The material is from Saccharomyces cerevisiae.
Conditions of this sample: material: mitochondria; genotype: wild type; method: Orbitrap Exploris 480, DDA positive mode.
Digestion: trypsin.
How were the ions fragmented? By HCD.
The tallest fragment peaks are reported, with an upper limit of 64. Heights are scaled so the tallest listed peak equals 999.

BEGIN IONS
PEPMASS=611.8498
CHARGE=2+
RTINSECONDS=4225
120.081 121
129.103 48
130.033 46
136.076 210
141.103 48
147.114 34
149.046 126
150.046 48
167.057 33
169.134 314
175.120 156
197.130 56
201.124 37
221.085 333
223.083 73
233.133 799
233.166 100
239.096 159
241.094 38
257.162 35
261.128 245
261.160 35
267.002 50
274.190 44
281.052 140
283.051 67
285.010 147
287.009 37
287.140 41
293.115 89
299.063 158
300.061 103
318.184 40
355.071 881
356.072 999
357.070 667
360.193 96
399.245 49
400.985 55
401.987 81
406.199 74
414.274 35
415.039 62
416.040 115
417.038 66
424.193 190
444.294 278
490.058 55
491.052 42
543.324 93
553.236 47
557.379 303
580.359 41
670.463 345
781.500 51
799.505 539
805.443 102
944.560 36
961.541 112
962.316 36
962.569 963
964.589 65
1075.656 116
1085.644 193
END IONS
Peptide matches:
* M(ox)LYELIGLVR (confidence 99%)
Mods: oxidation on M1
Molecular formula: C56H95N13O15S
Share of listed intensity explained: 43%
Cleavages seen: 8 of 9
Precursor neutral mass: 1221.685 Da
Matched peaks:
136.076: imm(Y)
175.120: y1
197.130: b2-CH4SO
233.133: a2
257.162: y2-NH3
261.128: b2
274.190: y2
293.115: int. YE
360.193: b3-CH4SO
406.199: int. LYE
424.193: b3
444.294: y4
553.236: b4
557.379: y5
670.463: y6
781.500: y7-H2O
799.505: y7
944.560: y8-H2O
962.569: y8
1075.656: y9